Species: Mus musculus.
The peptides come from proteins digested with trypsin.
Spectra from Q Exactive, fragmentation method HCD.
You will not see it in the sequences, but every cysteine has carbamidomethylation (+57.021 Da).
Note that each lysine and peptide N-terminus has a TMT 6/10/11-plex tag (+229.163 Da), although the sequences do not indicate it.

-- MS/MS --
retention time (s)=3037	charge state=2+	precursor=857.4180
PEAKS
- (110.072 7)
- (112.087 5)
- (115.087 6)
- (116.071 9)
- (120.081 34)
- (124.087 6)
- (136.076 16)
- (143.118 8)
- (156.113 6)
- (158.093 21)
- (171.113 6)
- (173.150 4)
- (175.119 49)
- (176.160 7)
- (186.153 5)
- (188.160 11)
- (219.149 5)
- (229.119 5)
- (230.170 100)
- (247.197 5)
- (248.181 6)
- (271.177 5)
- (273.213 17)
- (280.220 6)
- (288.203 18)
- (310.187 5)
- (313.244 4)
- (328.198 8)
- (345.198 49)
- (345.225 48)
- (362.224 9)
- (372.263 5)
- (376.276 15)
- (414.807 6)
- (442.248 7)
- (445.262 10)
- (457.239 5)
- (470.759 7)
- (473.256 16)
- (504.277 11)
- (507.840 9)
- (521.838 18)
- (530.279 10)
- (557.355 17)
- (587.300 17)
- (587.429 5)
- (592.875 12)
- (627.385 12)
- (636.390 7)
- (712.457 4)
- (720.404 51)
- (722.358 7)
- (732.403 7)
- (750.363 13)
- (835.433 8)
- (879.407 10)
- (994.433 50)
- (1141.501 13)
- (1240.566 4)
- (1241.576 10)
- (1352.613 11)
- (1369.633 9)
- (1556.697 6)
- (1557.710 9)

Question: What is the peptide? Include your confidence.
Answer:
#1 DQGGYEDFVEGLR | confident

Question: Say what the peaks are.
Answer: 175.119 -> y1, 288.203 -> y2, 345.225 -> y3, 720.404 -> y6, 835.433 -> y7, 1241.576 -> y11, 345.198 -> b1, 473.256 -> b2, 530.279 -> b3, 587.300 -> b4, 750.363 -> b5, 879.407 -> b6, 994.433 -> b7, 1141.501 -> b8, 1240.566 -> b9, 158.093 -> y1-NH3, 271.177 -> y2-NH3, 328.198 -> y3-NH3, 457.239 -> y4-NH3, 1352.613 -> y12-NH3, 445.262 -> a2, 143.118 -> internal GL-CO, 171.113 -> internal GL, 229.119 -> internal VE, 112.087 -> immonium R-NH3, 120.081 -> immonium F, 136.076 -> immonium Y, 230.170 -> intact tag

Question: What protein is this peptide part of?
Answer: Myosin light chain 1/3, skeletal muscle isoform (Myl1, P05977), residues 119 to 131.